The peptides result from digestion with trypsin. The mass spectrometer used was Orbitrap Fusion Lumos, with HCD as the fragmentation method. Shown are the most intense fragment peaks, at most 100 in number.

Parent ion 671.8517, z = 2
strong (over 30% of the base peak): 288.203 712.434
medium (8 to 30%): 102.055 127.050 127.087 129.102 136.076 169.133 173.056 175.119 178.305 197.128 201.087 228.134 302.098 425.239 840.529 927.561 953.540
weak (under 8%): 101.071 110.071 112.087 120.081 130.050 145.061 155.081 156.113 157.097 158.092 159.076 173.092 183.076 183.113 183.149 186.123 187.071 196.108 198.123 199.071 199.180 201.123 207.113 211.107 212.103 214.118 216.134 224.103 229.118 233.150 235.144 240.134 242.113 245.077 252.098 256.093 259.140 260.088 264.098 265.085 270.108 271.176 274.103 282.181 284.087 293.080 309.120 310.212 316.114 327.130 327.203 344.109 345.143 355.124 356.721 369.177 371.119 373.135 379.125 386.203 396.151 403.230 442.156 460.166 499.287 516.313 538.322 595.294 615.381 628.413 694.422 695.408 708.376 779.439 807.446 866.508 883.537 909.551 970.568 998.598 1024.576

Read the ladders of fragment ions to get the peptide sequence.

Precursor (2+) at m/z 671.8517: neutral mass 1341.689 Da.

Take water plus a proton (19.018) as the start and read the y series from the C-terminus:
y1 175.119: +156.101 = R
y2 288.203: +113.084 = L/I
y3 403.230: +115.027 = D
y4 516.313: +113.083 = L/I
y5 615.381: +99.068 = V
y6 712.434: +97.053 = P
y7 883.537: +171.103 = K(+43.01)
y8 970.568: +87.031 = S
How far from the last y ion to MH+? 372.13 = an unresolved gap

Series: b; read from: N-terminus; start: a proton (1.007):
b2 173.056: +172.049 = a gap that could be D + G
b3 302.098: +129.042 = E
b4 373.135: +71.037 = A
b5 460.166: +87.031 = S

Result: [172.049]EASK(+43.01)PVLDLR, incomplete where a mass is shown. L = Leu or Ile.

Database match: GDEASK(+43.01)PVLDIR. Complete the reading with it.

172.049 Da is GD, whose residues add up to 172.048.
Peptide mass: 1341.689 Da (calculated).

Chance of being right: 0.90
Assignments:
102.055  E immonium
112.087  R-NH3 immonium
145.061  a2
158.092  y1-NH3
159.076  AS internal
169.133  PV-CO internal
173.056  b2
173.092  EA-CO internal
175.119  y1
183.076  EA-H2O internal
197.128  PV internal
201.087  EA internal
201.123  LD-CO internal
229.118  LD internal
245.077  DE internal
259.140  SK(+43.01) internal
271.176  y2-NH3
274.103  a3
284.087  b3-H2O
288.203  y2
302.098  b3
310.212  PVL internal
316.114  DEA internal
345.143  a4
355.124  b4-H2O
356.721  y6++
373.135  b4
386.203  y3-NH3
403.230  y3
425.239  PVLD internal
442.156  b5-H2O
460.166  b5
499.287  y4-NH3
516.313  y4
538.322  PVLDI internal
615.381  y5
694.422  y6-H2O
695.408  y6-NH3
712.434  y6
866.508  y7-NH3
883.537  y7
953.540  y8-NH3
970.568  y8
1024.576  y9-NH3